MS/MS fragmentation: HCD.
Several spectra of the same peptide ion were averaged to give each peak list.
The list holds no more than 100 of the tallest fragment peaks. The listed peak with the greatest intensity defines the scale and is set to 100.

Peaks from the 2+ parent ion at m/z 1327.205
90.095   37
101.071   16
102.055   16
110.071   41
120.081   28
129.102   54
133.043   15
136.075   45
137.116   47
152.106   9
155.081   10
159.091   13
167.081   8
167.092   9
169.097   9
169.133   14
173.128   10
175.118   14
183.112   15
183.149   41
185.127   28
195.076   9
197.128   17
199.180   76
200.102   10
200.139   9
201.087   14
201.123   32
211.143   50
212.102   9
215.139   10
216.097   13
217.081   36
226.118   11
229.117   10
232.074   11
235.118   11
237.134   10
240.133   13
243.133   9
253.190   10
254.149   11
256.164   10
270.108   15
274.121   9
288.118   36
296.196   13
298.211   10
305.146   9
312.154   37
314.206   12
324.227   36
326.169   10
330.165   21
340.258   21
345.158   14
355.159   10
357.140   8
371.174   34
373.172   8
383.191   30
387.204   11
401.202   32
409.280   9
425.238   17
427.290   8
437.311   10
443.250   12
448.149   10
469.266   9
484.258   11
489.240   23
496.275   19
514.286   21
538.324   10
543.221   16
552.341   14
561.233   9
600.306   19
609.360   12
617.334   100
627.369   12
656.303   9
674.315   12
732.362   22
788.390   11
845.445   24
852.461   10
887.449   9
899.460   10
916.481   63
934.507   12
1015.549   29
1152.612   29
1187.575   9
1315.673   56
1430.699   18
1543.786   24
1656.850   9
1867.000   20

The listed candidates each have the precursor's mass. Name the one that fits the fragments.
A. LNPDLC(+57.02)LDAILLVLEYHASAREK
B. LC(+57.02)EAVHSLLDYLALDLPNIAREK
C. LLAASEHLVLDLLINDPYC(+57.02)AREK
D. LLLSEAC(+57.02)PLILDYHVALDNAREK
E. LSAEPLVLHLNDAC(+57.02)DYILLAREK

It's D: LLLSEAC(+57.02)PLILDYHVALDNAREK.

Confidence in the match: 99%
Identified fragments: 617.334 y5, 732.362 y6, 845.445 y7, 916.481 y8, 1015.549 y9, 1152.612 y10, 1315.673 y11, 1430.699 y12, 1543.786 y13, 1867.000 y16, 340.258 b3, 427.290 b4, 627.369 b6, 129.102 y1-H2O, 600.306 y5-NH3, 899.460 y8-NH3, 409.280 b4-H2O, 538.324 b5-H2O, 609.360 b6-H2O, 199.180 a2, 270.108 internal SEA-H2O, 288.118 internal SEA, 296.196 internal LLS-H2O, 312.154 internal LSE-H2O, 314.206 internal LLS, 324.227 internal PLI, 330.165 internal LSE, 371.174 internal C(+57.02)PL, 401.202 internal LSEA, 437.311 internal PLIL, 443.250 internal LLSE, 448.149 internal SEAC(+57.02), 484.258 internal C(+57.02)PLI, 552.341 internal PLILD, 102.055 Imm-E, 110.071 Imm-H, 133.043 Imm-C(cam), 136.075 Imm-Y